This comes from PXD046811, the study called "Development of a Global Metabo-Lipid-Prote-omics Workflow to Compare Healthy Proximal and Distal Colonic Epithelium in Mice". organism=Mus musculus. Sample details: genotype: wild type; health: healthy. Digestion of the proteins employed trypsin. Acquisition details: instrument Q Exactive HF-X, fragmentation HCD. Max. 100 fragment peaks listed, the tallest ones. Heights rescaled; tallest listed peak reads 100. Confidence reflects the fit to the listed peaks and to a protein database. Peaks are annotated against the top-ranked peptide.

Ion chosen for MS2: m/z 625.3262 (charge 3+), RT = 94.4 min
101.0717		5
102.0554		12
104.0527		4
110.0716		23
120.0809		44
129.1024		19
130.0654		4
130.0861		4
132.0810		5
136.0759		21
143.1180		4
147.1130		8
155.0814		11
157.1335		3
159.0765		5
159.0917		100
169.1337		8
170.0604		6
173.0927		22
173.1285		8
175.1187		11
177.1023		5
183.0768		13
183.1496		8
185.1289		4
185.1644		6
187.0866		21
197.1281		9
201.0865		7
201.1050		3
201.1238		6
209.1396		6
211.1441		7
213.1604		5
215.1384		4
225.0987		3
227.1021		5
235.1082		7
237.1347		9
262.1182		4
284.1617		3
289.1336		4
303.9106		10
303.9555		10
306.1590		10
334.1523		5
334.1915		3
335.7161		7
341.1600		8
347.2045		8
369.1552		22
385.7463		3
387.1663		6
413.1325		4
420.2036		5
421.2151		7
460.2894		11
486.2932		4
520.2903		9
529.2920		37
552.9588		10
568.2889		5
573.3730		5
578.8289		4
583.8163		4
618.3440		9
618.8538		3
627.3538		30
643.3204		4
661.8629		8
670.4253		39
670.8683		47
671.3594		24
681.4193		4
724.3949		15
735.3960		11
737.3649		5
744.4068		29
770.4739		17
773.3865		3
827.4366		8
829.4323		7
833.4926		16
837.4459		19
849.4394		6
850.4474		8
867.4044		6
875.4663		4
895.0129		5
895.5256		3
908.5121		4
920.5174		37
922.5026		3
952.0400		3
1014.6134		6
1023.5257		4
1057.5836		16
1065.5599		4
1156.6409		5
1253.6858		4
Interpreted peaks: y1 +R (175.1187), y3 +AT (347.2045), y4 +L (460.2894), y5 +L (573.3730), y6 +P (670.4253), y6++ (335.7161), y7 +Y (833.4926), y8 +S (920.5174), y9 +H (1057.5836), y9++ (529.2920), y10 +V (1156.6409), y10++ (578.8289), y11 +P (1253.6858), y11++ (627.3538), y12++ +S (670.8683), y13++ +F (744.4068), y14++ +W (837.4459), b2 +EA (201.0865), b3 +W (387.1663), y9-H2O++ (520.2903), y11-H2O++ (618.3440), y12-H2O++ (661.8629), y13-H2O++ (735.3960), b2-H2O (183.0768), b3-H2O (369.1552), a1 (102.0554), a2 (173.0927), internal LA-CO (157.1335), internal PV-CO (169.1337), internal PL-CO (183.1496), internal LA (185.1289), internal PV (197.1281), internal VH-CO (209.1396), internal PL (211.1441), internal HS (225.0987), internal FS (235.1082), internal VH (237.1347), internal SPV (284.1617), internal WF-CO (306.1590), internal WF (334.1523), H immonium (110.0716), F immonium (120.0809), Y immonium (136.0759), W immonium (159.0917)
Sequence: EAWFSPVHSYPLLATR
Certainty: confident
Mods: none
Elemental formula: C89H128N22O23
Calculated monoisotopic mass: 1872.9523 Da
Intensity explained: 66%
Bonds covered: 13 of 15
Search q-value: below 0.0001